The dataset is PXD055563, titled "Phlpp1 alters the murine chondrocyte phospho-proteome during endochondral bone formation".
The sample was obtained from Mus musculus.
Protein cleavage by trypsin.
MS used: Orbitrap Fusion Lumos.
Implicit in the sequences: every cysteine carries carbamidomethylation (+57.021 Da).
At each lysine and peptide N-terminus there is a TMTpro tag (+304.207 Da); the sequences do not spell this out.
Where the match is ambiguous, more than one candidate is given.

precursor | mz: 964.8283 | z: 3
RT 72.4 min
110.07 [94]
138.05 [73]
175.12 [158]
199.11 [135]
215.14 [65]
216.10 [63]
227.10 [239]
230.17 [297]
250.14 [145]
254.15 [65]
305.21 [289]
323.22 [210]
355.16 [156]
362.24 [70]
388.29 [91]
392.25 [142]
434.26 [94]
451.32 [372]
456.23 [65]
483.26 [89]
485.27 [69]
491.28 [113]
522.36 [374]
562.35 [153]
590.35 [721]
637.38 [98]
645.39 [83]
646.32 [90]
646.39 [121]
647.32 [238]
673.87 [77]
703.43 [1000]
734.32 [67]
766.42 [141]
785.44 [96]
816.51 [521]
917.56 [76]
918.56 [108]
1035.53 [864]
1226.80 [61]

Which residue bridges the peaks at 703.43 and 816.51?
The match is leucine or isoleucine (L/I): gap 113.08, residue mass 113.08.

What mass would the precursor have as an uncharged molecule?
2891.463 Da, the result of (m/z minus 1.00728) times 3.

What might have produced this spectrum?
1) EGVILTNENAASPEQPGDEDAK	confident, 99%

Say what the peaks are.
mz,ion
703.43,b4
1035.53,y7
590.35,b3
816.51,b5
522.36,y2
451.32,y1
305.21,tag ion
227.10,PE internal
355.16,PEQ internal
562.35,a3
766.42,y4
199.11,PE-CO internal
491.28,b2
637.38,y3
434.26,b1
917.56,b6
215.14,LT internal
216.10,TN internal

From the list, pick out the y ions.
y1, y2, y3, y4 and y7.

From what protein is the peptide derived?
RNA cytosine C(5)-methyltransferase NSUN2 (Nsun2, Q1HFZ0), residues 712 to 733.

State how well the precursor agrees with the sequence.
Calculated m/z: 964.8288; error: -0.5 ppm.